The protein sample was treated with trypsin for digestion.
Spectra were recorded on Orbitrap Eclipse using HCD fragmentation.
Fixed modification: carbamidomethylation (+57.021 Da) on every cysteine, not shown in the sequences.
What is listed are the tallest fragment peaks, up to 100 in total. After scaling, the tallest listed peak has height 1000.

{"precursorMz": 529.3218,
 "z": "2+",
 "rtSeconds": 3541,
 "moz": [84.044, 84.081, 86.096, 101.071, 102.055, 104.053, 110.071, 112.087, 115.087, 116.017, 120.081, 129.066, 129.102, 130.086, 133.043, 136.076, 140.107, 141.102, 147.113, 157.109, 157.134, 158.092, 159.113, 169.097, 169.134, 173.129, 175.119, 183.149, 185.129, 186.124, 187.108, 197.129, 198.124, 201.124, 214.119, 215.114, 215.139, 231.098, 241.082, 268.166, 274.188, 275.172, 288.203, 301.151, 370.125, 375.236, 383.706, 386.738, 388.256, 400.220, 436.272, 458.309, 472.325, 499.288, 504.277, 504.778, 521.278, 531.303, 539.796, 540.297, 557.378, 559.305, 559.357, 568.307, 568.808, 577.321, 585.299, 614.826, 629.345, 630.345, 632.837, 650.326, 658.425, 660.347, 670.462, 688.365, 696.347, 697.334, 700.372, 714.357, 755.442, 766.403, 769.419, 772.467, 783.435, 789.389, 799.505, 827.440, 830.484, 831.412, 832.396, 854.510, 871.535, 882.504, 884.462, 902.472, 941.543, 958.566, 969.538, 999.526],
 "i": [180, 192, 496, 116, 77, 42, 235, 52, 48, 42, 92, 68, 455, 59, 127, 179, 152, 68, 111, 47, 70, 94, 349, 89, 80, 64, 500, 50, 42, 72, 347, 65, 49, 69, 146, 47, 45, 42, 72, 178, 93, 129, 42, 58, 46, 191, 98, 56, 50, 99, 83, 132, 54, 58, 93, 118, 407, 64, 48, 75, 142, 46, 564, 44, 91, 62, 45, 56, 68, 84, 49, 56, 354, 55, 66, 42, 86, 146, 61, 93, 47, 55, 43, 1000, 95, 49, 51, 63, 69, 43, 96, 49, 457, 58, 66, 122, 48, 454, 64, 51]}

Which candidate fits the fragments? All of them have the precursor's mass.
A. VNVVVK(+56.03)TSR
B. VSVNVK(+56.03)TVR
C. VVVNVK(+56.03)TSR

Select B (VSVNVK(+56.03)TVR).

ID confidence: 90%
Identified fragments: 175.119 -> y1+, 274.188 -> y2+, 375.236 -> y3+, 559.357 -> y4+, 658.425 -> y5+, 772.467 -> y6+, 386.738 -> y6++, 871.535 -> y7+, 436.272 -> y7++, 958.566 -> y8+, 187.108 -> b2+, 400.220 -> b4+, 499.288 -> b5+, 157.109 -> y1-H2O+, 158.092 -> y1-NH3+, 755.442 -> y6-NH3+, 854.510 -> y7-NH3+, 941.543 -> y8-NH3+, 169.097 -> b2-H2O+, 268.166 -> b3-H2O+, 159.113 -> a2+, 173.129 -> int TV-CO, 186.124 -> int VN-CO, 201.124 -> int TV, 214.119 -> int VN, 301.151 -> int SVN, 112.087 -> Imm-R-NH3